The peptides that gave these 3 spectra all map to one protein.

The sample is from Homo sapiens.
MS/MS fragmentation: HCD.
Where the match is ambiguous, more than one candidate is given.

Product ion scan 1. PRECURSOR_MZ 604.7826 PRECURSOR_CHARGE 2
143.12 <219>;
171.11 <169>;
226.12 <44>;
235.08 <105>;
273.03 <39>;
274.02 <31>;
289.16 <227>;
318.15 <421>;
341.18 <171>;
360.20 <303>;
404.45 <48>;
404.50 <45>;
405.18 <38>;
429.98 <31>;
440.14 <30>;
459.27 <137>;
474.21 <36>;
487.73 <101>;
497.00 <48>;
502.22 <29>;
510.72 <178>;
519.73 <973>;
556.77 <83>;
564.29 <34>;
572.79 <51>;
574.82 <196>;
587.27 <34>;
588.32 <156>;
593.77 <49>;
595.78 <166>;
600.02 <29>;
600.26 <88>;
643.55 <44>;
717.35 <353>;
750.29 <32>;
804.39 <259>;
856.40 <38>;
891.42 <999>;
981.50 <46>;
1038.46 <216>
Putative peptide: GIM[Oxidation]SSEEVAGGR
Estimated confidence: very high
Peak annotations: [(289.16, "y(3)"), (360.20, "y(4)"), (459.27, "y(5)"), (588.32, "y(6)"), (717.35, "y(7)"), (804.39, "y(8)"), (891.42, "y(9)"), (1038.46, "y(10)"), (519.73, "y(10)++"), (171.11, "b(2)"), (318.15, "b(3)"), (405.18, "b(4)"), (750.29, "b(7)"), (487.73, "y(10)-CH4SO++"), (510.72, "y(10)-H2O++"), (341.18, "b(4)-CH4SO"), (474.21, "b(5)-H2O"), (143.12, "a(2)"), (572.79, "precursor-CH4SO++"), (595.78, "precursor-H2O++"), (235.08, "internal M[Oxidation]S")]

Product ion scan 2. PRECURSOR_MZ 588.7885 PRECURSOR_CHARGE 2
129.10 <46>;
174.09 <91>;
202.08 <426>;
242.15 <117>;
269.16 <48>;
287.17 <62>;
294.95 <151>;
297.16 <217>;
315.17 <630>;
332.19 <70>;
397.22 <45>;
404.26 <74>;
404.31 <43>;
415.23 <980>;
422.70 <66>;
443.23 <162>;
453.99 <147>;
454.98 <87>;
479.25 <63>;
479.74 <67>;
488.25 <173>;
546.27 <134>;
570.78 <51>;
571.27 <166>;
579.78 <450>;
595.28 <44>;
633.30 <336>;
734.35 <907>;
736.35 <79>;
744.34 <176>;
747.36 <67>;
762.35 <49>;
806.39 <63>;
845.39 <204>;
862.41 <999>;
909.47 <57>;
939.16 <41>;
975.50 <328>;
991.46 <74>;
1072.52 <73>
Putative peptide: NSLQTSMPGNK
Estimated confidence: very high
Peak annotations: [(415.23, "y(4)"), (546.27, "y(5)"), (633.30, "y(6)"), (734.35, "y(7)"), (862.41, "y(8)"), (975.50, "y(9)"), (488.25, "y(9)++"), (202.08, "b(2)"), (315.17, "b(3)"), (443.23, "b(4)"), (762.35, "b(7)"), (129.10, "y(1)-H2O"), (397.22, "y(4)-H2O"), (845.39, "y(8)-NH3"), (422.70, "y(8)-H2O++"), (479.25, "y(9)-H2O++"), (479.74, "y(9)-NH3++"), (297.16, "b(3)-H2O"), (744.34, "b(7)-H2O"), (174.09, "a(2)"), (287.17, "a(3)"), (579.78, "precursor-H2O++"), (242.15, "internal LQ")]

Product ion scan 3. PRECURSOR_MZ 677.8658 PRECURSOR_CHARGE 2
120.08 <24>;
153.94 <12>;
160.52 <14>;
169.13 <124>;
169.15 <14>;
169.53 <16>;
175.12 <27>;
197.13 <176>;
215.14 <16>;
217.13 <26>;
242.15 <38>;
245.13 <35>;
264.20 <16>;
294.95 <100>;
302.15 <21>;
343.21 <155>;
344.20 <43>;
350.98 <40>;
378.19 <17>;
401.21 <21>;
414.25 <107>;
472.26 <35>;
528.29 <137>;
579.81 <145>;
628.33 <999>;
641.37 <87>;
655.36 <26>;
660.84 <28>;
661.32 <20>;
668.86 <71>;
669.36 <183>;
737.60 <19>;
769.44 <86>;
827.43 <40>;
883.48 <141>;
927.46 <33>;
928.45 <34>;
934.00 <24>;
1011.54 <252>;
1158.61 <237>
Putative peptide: VPFGANQLNAPAR
Estimated confidence: very high
Peak annotations: [(175.12, "y(1)"), (343.21, "y(3)"), (414.25, "y(4)"), (528.29, "y(5)"), (641.37, "y(6)"), (769.44, "y(7)"), (883.48, "y(8)"), (1011.54, "y(10)"), (1158.61, "y(11)"), (579.81, "y(11)++"), (628.33, "y(12)++"), (197.13, "b(2)"), (344.20, "b(3)"), (472.26, "b(5)"), (827.43, "b(8)"), (169.13, "a(2)"), (668.86, "precursor-H2O++"), (669.36, "precursor-NH3++"), (217.13, "internal PF-CO"), (242.15, "internal QL"), (245.13, "internal PF"), (120.08, "imm F")]

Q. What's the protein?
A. Ameloblastin (AMBN, Q9NP70).

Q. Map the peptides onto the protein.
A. VPFGANQLNAPAR (244-256), GIMSSEEVAGGR (258-269), NSLQTSMPGNK (421-431).

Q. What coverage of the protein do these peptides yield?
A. That is 36 of 447 residues, so 8%.